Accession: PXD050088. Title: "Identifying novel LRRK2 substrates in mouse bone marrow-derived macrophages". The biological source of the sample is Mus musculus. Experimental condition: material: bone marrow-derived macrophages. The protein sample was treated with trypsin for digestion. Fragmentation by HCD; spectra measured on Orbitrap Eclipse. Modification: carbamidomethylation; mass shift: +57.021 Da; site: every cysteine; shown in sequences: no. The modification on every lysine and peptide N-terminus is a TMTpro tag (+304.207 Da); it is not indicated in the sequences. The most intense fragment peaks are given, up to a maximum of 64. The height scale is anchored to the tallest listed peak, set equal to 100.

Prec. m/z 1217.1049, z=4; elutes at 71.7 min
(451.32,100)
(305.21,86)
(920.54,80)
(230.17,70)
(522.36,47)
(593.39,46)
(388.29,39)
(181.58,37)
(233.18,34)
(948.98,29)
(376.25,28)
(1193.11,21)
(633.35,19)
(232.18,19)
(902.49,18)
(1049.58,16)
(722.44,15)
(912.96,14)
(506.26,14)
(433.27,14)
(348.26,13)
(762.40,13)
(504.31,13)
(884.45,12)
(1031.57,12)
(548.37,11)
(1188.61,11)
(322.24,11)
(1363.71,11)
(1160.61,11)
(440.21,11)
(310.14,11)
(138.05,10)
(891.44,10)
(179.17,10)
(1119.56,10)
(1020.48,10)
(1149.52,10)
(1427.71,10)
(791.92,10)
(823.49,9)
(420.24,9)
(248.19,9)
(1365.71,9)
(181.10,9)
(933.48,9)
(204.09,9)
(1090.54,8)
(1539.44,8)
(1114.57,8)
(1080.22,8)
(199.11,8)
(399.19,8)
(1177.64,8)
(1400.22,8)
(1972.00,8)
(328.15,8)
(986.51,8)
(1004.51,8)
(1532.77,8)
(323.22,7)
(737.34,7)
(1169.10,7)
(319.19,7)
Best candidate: AGAEEEEEKGEGAPGEEGKPDVQS[Phospho]VGEQEPTEAAK
P(correct): 99%
PTMs: phosphorylation on S24
Calculated monoisotopic mass: 4864.3922 Da
Protein match: Zinc finger CCCH domain-containing protein 18 (Zc3h18, Q0P678)
Protein positions: 146-180
Species: Mus musculus
Measured neutral mass: 4864.390 Da
Peak identities:
| m/z | ion |
|---|---|
| 451.32 | y1 |
| 522.36 | y2 |
| 593.39 | y3 |
| 722.44 | y4 |
| 823.49 | y5 |
| 920.54 | y6 |
| 1049.58 | y7 |
| 1177.64 | y8 |
| 1363.71 | y10 |
| 376.25 | b1 |
| 433.27 | b2 |
| 504.31 | b3 |
| 633.35 | b4 |
| 762.40 | b5 |
| 891.44 | b6 |
| 1020.48 | b7 |
| 1149.52 | b8 |
| 884.45 | b11 2+ |
| 912.96 | b12 2+ |
| 1031.57 | y7-H2O |
| 1160.61 | y8-NH3 |
| 348.26 | a1 |
| 181.10 | internal PT-H2O |
| 199.11 | internal PT |
| 310.14 | internal EPT-H2O |
| 328.15 | internal EPT |
| 399.19 | internal PTEA |
| 440.21 | internal PDVQ |
| 902.49 | internal PGEEGK |
| 305.21 | tag ion |